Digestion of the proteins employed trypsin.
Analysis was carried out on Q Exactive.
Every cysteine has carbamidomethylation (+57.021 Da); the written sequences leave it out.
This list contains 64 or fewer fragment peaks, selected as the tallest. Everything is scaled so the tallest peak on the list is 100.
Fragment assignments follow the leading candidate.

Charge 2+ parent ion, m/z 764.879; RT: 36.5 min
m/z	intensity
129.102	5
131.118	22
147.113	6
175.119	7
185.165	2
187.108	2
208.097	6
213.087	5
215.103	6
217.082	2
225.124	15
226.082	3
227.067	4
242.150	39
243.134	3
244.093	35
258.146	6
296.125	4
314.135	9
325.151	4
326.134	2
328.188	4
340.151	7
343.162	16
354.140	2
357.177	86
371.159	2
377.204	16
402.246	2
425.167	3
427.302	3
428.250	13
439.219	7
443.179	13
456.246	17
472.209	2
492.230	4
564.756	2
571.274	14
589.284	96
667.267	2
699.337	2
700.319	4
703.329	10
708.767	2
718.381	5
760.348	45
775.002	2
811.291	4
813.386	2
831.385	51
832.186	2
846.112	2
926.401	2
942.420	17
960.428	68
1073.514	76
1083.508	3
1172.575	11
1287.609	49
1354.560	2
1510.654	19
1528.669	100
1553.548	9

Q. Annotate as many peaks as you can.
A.
147.113 y1
377.204 y3
492.230 y4
589.284 y5
703.329 y6
760.348 y7
831.385 y8
960.428 y9
1073.514 y10
1172.575 y11
1287.609 y12
242.150 b2
357.177 b3
456.246 b4
129.102 y1-H2O
258.146 y2-H2O
571.274 y5-H2O
942.420 y9-H2O
472.209 y9-NH3++
699.337 y13-H2O++
225.124 b2-NH3
340.151 b3-NH3
439.219 b4-NH3
428.250 a4
187.108 int DV-CO
213.087 int PD
215.103 int DV
217.082 int DT
243.134 int IE
244.093 int QD
296.125 int PDT-H2O
314.135 int PDT
328.188 int DVI
343.162 int QDV
443.179 int PDTE

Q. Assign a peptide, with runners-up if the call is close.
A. IQDVIEAGNPDTEK [99%]

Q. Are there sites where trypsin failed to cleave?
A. No missed cleavages.

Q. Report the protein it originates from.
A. TIGR03545 family protein (FUT82_16175, A0A0B7GY81, Treponema phagedenis), residues 31 to 44.

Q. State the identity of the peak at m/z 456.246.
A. The peak at m/z 456.246 is the ion b4, which here means the first 4 residues (IQDV), charge 1+.

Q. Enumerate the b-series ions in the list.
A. b2, b3 and b4.